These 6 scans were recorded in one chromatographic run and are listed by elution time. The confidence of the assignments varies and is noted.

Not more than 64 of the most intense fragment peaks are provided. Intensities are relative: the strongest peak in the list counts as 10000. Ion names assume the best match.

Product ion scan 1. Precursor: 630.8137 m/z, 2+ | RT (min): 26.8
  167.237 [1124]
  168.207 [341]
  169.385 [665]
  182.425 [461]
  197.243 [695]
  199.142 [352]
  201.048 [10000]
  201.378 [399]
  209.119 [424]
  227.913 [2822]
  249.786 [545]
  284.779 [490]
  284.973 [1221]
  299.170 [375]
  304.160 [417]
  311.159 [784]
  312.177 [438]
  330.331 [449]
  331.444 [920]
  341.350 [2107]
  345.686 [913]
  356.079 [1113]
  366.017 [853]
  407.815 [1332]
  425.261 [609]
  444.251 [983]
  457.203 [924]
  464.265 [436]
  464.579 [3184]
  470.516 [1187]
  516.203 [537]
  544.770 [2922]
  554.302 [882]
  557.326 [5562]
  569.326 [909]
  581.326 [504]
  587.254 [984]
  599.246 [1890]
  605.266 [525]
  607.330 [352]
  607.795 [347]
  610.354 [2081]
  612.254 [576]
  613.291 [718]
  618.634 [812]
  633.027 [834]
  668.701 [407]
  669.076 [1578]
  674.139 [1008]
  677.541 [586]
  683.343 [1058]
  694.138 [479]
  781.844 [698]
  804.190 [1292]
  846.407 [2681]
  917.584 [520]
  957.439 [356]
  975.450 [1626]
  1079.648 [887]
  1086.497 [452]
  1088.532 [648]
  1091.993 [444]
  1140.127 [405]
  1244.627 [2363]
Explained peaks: y2 (312.18), y3 (425.26), y4 (554.30), y5 (683.34), y6 (846.41), y7 (975.45), y8 (1088.53), y8^2 (544.77), b9 (1086.50), y7-18 (957.44)
Best match: TALQ(deam)YEELHR (very high, 99%)
Monoisotopic mass: 1259.6146 Da
Matched intensity: 16%
Backbone bonds with an ion: 8 of 9
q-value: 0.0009
Neutral mass: 1259.613 Da

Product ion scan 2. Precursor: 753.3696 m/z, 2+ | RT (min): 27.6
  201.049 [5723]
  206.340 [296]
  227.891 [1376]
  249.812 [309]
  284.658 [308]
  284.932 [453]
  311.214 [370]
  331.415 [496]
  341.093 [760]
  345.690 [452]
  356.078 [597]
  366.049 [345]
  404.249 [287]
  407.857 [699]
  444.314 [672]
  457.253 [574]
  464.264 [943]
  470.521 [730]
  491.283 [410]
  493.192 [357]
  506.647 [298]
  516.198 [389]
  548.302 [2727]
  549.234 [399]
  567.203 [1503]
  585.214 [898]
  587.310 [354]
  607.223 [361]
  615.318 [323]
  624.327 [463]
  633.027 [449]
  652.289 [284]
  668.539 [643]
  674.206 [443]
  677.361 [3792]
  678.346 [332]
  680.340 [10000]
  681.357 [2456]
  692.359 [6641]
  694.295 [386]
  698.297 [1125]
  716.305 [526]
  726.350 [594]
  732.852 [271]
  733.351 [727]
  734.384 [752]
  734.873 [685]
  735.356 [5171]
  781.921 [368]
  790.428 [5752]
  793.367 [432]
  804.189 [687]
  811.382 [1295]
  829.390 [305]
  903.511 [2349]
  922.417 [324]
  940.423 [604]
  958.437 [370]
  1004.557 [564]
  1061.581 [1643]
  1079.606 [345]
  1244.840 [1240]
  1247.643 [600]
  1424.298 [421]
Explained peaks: y4 (404.25), y5 (491.28), y6 (548.30), y8 (790.43), y9 (903.51), y10 (1004.56), y11 (1061.58), y13 (1247.64), y13^2 (624.33), b7 (716.31), b8 (829.39), b9 (958.44), y13-18^2 (615.32), y14-17^2 (680.34), b6-18 (585.21), b7-18 (698.30), b8-18 (811.38), b9-18 (940.42)
Best match: Q(deam)EGQ(deam)GTIIEGSGTVK (very high, 98%)
Monoisotopic mass: 1504.7257 Da
Matched intensity: 40%
Backbone bonds with an ion: 9 of 14
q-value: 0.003
Neutral mass: 1504.725 Da

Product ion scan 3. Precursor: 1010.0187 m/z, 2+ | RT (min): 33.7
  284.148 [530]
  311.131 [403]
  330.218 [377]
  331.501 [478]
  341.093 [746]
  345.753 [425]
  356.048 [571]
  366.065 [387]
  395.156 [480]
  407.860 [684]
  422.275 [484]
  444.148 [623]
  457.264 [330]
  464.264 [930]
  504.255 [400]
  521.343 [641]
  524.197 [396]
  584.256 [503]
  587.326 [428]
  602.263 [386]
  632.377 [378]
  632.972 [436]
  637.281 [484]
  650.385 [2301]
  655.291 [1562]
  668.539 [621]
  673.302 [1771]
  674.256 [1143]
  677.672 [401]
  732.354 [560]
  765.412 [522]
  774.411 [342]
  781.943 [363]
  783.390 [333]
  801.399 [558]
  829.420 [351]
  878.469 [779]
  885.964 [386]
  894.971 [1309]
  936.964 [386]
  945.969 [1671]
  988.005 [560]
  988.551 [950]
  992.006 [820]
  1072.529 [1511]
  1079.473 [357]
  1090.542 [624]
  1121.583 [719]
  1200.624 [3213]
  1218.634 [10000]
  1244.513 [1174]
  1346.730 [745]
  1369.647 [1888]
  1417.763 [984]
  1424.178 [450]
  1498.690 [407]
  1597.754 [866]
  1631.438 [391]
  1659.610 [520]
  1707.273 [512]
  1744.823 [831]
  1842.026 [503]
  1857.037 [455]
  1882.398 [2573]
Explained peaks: y3 (422.28), y4 (521.34), y5 (650.39), y6 (765.41), y10 (1121.58), y11 (1218.63), y12 (1346.73), y13 (1417.76), y16^2 (894.97), b5 (602.26), b6 (673.30), b7 (801.40), b13 (1369.65), b14 (1498.69), b15 (1597.75), b16 (1744.82), b17^2 (936.96), y5-18 (632.38), y9-18 (988.55), y11-18 (1200.62), y15-18^2 (829.42), y16-18^2 (885.96), b5-18 (584.26), b6-18 (655.29), b7-18 (783.39)
Best match: TEIEEAKPN(deam)GALDEVFKK (high, 90%)
Monoisotopic mass: 2018.0208 Da
Matched intensity: 56%
Backbone bonds with an ion: 11 of 17
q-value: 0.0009
Neutral mass: 2018.023 Da

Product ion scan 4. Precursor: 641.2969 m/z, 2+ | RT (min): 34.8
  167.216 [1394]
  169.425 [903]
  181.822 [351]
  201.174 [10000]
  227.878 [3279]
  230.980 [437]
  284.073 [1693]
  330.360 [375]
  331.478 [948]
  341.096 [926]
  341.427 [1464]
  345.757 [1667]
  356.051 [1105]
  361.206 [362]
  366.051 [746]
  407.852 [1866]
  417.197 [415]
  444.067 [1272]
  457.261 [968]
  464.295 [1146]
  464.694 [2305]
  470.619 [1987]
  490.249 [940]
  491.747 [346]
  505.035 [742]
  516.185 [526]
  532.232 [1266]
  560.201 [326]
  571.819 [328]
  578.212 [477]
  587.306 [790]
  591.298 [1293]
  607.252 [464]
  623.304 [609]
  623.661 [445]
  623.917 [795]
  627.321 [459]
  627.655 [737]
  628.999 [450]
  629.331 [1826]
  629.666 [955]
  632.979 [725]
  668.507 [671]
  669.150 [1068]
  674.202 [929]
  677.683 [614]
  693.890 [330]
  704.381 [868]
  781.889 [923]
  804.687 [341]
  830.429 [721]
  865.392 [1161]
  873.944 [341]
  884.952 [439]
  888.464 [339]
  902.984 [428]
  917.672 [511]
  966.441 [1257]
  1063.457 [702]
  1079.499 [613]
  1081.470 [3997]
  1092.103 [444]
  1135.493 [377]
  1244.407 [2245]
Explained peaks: y3 (361.21), y4 (490.25), y5 (591.30), y6 (704.38), y7 (865.39), y8 (966.44), y9 (1081.47), b4 (417.20), b5 (578.21), y9-18 (1063.46), y9-18^2 (532.23), b5-18 (560.20)
Best match: SLDTC[+58.0055]LTQ[+0.9840]VDK (high, 90%)
Neutral mass: 1280.579 Da

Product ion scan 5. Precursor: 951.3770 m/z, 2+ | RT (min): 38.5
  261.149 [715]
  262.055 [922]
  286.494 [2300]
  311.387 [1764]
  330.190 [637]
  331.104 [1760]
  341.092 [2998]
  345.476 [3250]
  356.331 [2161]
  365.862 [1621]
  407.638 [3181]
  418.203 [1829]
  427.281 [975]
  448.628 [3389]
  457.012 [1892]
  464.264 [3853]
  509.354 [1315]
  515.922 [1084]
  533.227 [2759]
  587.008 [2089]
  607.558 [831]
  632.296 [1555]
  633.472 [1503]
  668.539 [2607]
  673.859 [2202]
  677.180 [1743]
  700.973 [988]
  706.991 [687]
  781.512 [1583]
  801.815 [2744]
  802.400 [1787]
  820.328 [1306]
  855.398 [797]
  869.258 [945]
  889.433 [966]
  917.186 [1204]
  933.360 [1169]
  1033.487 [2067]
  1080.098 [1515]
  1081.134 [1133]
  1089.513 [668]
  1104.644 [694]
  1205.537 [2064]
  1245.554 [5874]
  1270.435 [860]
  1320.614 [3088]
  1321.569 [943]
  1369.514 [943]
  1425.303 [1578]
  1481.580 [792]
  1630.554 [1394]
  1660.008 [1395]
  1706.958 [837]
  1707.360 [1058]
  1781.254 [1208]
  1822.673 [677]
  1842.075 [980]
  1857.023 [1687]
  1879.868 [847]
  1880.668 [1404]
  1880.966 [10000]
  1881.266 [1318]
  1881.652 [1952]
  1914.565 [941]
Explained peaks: y4 (418.20), y5 (533.23), y6 (632.30), y8 (802.40), y9 (889.43), y11 (1033.49), y13 (1205.54), y15 (1481.58), y17^2 (820.33), b8 (869.26), b13 (1270.44), b14 (1369.51)
Best match: FDSAC[+58.0055]N[+0.9840]GDSGSGLVDGEGR (high, 90%)
Neutral mass: 1900.739 Da

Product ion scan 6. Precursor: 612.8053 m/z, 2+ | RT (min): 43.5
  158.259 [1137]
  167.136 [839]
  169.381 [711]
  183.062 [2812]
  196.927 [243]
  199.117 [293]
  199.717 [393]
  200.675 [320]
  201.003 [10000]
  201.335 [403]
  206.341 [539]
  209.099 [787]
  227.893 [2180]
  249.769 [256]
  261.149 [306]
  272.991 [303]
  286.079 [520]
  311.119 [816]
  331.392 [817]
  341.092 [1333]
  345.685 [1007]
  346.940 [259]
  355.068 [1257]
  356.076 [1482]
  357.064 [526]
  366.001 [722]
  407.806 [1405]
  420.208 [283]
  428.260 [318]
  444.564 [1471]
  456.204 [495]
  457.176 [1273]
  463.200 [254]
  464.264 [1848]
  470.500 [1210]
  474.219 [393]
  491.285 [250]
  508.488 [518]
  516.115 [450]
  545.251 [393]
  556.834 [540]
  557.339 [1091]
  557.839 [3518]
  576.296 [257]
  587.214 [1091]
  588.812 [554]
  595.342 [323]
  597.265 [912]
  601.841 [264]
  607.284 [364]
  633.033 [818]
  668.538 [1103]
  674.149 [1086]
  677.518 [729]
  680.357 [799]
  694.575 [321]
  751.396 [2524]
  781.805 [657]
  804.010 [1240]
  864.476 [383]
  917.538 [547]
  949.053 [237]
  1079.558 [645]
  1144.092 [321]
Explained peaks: nothing assigned
Best match: no confident match
Neutral mass: 1223.596 Da

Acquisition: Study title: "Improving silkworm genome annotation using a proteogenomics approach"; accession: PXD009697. The material is from Bombyx mori. The proteins underwent trypsin digestion. Mass spectrometer: LTQ Orbitrap.